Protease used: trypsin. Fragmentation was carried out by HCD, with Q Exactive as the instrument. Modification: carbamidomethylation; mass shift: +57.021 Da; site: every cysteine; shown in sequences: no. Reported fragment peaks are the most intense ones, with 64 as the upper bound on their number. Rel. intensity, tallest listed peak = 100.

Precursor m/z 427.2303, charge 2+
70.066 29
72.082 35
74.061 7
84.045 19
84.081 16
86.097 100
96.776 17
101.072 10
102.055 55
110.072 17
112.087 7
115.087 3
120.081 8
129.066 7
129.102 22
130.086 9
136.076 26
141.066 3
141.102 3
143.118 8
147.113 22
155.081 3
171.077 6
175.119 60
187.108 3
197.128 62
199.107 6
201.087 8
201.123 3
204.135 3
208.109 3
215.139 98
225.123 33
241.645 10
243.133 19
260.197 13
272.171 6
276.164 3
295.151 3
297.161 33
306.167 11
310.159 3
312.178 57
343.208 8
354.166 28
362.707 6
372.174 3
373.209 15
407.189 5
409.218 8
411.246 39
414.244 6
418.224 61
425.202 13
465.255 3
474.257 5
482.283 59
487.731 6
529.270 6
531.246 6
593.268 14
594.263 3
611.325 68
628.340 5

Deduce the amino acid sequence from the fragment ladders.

A neutral mass of 852.446 Da follows from the precursor at m/z 427.2303 with charge 2+.

y ladder, read from the C-terminal end, beginning with water plus a proton (19.018):
y1 175.119: +156.101 = R
y2 312.178: +137.059 = H
y3 411.246: +99.068 = V
y4 482.283: +71.037 = A
y5 611.325: +129.042 = E
Subtracting the last y ion from MH+: 242.13 = a mass that would fit E + L/I, or K + N

b ions: N-terminus first, starting mass one proton (1.007):
b2 243.133: +242.126 = a mass that would fit E + L/I, or K + N
b3 372.174: +129.041 = E

Reading, N- to C-terminus: (242.126 Da)EAVHR (unresolved stretches are given as masses).

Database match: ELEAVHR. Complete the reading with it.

242.126 Da is EL, whose residues add up to 242.127.
Calculated mass 852.445 Da; observed 852.446 Da.

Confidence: confident, 99%
Peak labels:
immonium L/I 86.097
a2 215.139
y5 611.325
parent-H2O++ 418.224
y1 175.119
y4 482.283
y2 312.178
a1 102.055
y3 411.246
immonium V 72.082
b2-H2O 225.123
y5-H2O++ 297.161
b3-H2O 354.166
immonium E-H2O 84.045
b2 243.133
immonium H 110.072
b4-H2O 425.202
y5++ 306.167
y4++ 241.645
internal EA 201.087
immonium R-NH3 112.087
y6++ 362.707
y4-NH3 465.255
b3 372.174
y2-NH3 295.151